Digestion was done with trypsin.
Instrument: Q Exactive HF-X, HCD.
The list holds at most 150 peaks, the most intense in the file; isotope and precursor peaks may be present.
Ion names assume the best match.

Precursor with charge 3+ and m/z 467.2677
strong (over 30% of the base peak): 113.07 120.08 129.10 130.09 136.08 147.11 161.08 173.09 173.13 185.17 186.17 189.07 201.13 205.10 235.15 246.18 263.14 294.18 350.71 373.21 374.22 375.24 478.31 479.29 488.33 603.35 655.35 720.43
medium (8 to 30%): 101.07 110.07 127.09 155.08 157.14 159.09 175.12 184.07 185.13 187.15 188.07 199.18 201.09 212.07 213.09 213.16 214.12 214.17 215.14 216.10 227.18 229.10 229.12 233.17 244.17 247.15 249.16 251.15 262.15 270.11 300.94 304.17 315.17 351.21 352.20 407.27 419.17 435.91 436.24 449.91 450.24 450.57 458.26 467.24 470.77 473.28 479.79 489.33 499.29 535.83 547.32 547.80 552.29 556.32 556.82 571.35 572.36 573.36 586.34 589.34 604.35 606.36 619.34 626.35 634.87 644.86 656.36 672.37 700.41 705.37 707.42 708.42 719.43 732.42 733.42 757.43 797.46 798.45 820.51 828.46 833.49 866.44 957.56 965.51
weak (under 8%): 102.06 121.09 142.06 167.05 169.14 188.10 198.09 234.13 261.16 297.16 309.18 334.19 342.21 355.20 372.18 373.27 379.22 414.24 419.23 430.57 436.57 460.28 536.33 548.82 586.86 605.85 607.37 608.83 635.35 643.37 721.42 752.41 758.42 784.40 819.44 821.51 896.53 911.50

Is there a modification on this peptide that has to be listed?
Modifications to report: none.

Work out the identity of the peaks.
* 147.11 = y1
* 294.18 = y2
* 407.27 = y3
* 478.31 = y4
* 606.36 = y5
* 707.42 = y6
* 820.51 = y7
* 957.56 = y8
* 479.29 = y8++
* 535.83 = y9++
* 643.37 = y11++
* 229.10 = b2
* 129.10 = y1-H2O
* 130.09 = y1-NH3
* 589.34 = y5-NH3
* 470.77 = y8-NH3++
* 634.87 = y11-NH3++
* 212.07 = b2-NH3
* 334.19 = internal-TIH-H2O
* 352.20 = internal-TIH
* 414.24 = internal-LTQA
* 101.07 = immonium Q
* 110.07 = immonium H
* 120.08 = immonium F
* 121.09 = immonium F isotope
* 479.79 = y8++ isotope
* 536.33 = y9++ isotope
* 607.37 = y5 isotope
* 708.42 = y6 isotope
* 821.51 = y7 isotope

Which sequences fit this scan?
#1 NNTIHLTQALFK, probability 99%
Further peaks fit a co-eluting peptide: TKDILAGPDILSR (3+), giving y1 175.12, y2 262.15, b4 458.26, y4 488.33, b5 571.35, y5 603.35, y6 700.41, y7 757.43, b9 911.50